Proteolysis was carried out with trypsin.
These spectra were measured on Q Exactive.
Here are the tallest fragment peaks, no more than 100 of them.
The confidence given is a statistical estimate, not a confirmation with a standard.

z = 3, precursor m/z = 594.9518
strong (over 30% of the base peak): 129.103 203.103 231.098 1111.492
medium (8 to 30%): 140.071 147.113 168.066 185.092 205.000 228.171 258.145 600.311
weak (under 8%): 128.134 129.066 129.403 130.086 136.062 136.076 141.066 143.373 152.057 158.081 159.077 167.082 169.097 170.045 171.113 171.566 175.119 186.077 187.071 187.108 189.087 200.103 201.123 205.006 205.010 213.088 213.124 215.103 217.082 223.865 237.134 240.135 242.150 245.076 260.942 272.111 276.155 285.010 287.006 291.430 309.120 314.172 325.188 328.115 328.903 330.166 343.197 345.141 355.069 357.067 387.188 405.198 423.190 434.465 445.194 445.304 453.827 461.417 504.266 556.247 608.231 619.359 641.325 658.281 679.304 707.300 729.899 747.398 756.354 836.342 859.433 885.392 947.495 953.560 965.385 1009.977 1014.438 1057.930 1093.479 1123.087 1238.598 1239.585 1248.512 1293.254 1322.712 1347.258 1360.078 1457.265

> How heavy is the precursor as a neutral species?
1781.834 Da. Working: subtract the proton mass 1.00728 from the m/z, then multiply by 3.

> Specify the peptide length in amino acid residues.
Residue count: 15.

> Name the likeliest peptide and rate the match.
TEVDVKPEEN[+0.9840]HVEEK
Confidence: confident

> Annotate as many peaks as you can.
147.113 y1; 276.155 y2; 405.198 y3; 203.103 y3++; 504.266 y4; 641.325 y5; 756.354 y6; 885.392 y7; 1014.438 y8; 1111.492 y9; 556.247 y9++; 1239.585 y10; 231.098 b2; 330.166 b3; 445.194 b4; 129.103 y1-H2O; 130.086 y1-NH3; 258.145 y2-H2O; 387.188 y3-H2O; 1093.479 y9-H2O; 213.088 b2-H2O; 187.108 internal-VD-CO; 215.103 internal-VD; 217.082 internal-EN[+0.9840]-CO; 228.171 internal-VK; 237.134 internal-HV; 245.076 internal-EN[+0.9840]; 314.172 internal-VDV; 343.197 internal-DVK; 608.231 internal-PEEN[+0.9840]H; 707.300 internal-PEEN[+0.9840]HV

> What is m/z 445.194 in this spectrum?
What appears at m/z 445.194 is b4, namely the first 4 residues (TEVD), charge 1+.

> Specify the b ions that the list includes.
b2, b3 and b4.